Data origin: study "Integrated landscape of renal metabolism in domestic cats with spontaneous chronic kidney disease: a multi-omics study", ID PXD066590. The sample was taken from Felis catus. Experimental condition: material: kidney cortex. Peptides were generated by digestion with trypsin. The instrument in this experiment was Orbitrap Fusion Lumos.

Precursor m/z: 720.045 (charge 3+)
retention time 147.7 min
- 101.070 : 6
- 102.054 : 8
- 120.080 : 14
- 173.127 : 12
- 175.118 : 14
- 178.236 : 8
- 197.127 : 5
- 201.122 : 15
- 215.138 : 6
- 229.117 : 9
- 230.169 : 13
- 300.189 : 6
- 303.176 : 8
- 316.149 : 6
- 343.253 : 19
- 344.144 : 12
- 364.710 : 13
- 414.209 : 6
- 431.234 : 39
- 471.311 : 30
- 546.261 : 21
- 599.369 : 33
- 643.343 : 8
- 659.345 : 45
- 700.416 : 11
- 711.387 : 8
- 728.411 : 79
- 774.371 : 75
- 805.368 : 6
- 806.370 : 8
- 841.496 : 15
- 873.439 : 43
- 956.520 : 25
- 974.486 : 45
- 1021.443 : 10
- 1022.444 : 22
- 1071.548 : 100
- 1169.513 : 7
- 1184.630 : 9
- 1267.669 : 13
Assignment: (tmt)-LQQELDDLTVDLDQQR
P(correct): 0.99
Mods: a TMT 6/10/11-plex tag on the N-terminus | Molecular formula: C88[13C]4H153N24[15N]O34 | Theoretical neutral mass: 2157.1116 Da | Explained intensity: 88% | Bond coverage: 15 of 15 | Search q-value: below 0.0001 | From protein: Myosin heavy chain 10 (MYH10, A0ABI7Z1Y0) | Protein positions: 1446-1461 | Observed mass: 2157.113 Da | Order not fixed by the main ion series: none
Assigned peaks: {"imm(Q)": 101.07, "imm(E)": 102.05, "TV-CO internal": 173.13, "y1": 175.12, "LT-H2O internal": 197.13, "TV internal": 201.12, "LT internal": 215.14, "LD internal": 229.12, "intact tag": 230.17, "y2": 303.18, "TVD internal": 316.15, "b1": 343.25, "LDD internal": 344.14, "y3-NH3": 414.21, "y3": 431.23, "b2": 471.31, "y4": 546.26, "b3": 599.37, "y5": 659.35, "a4": 700.42, "b4-NH3": 711.39, "b4": 728.41, "y6": 774.37, "b5": 841.50, "y7": 873.44, "b6": 956.52, "y8": 974.49, "b7": 1071.55, "b8": 1184.63, "b9-H2O": 1267.67}